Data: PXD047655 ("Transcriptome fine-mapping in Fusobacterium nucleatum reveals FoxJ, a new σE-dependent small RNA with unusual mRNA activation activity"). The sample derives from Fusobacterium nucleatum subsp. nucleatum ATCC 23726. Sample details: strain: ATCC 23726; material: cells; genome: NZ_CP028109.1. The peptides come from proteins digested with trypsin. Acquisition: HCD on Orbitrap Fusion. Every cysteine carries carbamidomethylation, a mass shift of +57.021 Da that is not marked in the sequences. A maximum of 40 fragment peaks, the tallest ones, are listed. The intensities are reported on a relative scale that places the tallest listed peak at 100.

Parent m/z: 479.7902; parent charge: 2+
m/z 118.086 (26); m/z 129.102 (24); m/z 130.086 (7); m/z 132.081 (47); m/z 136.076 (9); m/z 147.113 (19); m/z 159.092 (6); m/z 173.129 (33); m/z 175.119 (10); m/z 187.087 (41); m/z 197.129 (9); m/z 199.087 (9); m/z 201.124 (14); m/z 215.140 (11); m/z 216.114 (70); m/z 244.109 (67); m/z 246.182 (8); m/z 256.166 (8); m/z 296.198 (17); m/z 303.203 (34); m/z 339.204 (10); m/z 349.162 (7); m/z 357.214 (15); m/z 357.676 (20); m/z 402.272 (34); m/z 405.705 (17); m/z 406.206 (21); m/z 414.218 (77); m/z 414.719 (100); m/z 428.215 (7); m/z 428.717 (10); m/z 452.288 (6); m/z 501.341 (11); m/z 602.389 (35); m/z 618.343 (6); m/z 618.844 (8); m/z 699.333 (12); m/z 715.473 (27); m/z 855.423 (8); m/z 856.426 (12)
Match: GWITVVGVK
Assignment confidence: very high
Formula: C46H75N11O11
Theoretical neutral mass: 957.5648 Da
Mass error: +1.1 ppm
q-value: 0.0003
Source protein: Peptidase S8/S53 domain-containing protein (HMPREF0397_0100, D5RA65)
Protein positions: 308-316
Species: Fusobacterium nucleatum
Observed mass: 957.566 Da
Matched peaks:
- 216.114: a2
- 244.109: b2
- 602.389: y6
- 402.272: y4
- 303.203: y3
- 715.473: y7
- 129.102: y1-18
- 147.113: y1
- 357.214: internal-TVVG
- 501.341: y5
- 256.166: internal-VVG
- 246.182: y2
- 130.086: y1-17
- 159.092: imm W